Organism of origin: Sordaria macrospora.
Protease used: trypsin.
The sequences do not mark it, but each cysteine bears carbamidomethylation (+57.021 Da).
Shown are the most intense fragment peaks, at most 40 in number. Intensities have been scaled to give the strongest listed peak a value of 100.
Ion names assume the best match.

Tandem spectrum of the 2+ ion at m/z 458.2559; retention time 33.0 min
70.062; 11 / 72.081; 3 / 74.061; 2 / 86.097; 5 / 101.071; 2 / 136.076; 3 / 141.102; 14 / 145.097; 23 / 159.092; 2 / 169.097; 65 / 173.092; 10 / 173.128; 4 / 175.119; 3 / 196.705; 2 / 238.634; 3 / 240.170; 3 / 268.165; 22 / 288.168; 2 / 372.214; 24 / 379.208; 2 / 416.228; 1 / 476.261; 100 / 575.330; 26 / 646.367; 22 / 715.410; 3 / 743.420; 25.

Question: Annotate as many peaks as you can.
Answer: 175.119 y_1 +R; 379.208 y_3 +FG; 476.261 y_4 +P; 238.634 y_4++; 575.330 y_5 +V; 288.168 y_5++; 646.367 y_6 +A; 743.420 y_7 +P; 372.214 y_7++; 173.092 b_2 +TA; 74.061 a_1; 145.097 a_2; 141.102 int AP-CO; 169.097 int AP; 268.165 int PAV; 72.081 V immonium

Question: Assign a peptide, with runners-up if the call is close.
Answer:
- TAPAVPFGR - 99%

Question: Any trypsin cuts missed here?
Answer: No missed sites.